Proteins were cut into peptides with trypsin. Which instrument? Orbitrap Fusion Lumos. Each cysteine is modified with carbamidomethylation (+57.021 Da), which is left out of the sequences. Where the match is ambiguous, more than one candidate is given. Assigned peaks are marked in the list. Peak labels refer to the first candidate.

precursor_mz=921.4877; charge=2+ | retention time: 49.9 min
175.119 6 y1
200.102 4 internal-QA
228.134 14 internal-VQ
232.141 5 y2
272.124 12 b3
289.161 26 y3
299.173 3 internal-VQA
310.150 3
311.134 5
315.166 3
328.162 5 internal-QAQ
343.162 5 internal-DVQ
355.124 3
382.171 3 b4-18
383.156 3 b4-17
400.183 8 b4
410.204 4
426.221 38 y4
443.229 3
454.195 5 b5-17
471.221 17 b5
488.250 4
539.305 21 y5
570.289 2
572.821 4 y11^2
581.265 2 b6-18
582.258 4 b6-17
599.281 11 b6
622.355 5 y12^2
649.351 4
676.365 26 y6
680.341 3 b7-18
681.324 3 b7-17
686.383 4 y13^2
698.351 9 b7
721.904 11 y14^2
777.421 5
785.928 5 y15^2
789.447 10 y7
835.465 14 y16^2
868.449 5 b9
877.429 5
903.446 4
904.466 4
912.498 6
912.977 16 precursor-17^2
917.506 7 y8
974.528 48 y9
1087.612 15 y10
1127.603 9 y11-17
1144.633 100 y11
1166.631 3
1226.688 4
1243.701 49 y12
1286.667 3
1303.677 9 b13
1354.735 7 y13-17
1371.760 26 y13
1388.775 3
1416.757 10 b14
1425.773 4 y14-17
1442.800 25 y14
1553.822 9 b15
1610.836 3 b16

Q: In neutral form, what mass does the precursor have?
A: 1840.961 Da, from (m/z − 1.00728) × 2.

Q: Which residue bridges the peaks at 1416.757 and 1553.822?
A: The gap comes to 137.065. The residue that fits is histidine (H), residue mass 137.059.

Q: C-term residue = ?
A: Arginine, written R.

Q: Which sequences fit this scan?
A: GDVQAQVGLGQLHLHGGR
ID confidence: confident

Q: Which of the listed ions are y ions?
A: y1, y2, y3, y4, y5, y6, y7, y8, y9, y10, y11, y12, y13, y14, y15 and y16.

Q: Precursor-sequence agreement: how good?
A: From the calculated m/z, 921.4901, an error of -2.6 ppm follows.

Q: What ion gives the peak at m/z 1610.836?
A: That peak, m/z 1610.836, is b16: the first 16 residues (GDVQAQVGLGQLHLHG), charge 1+.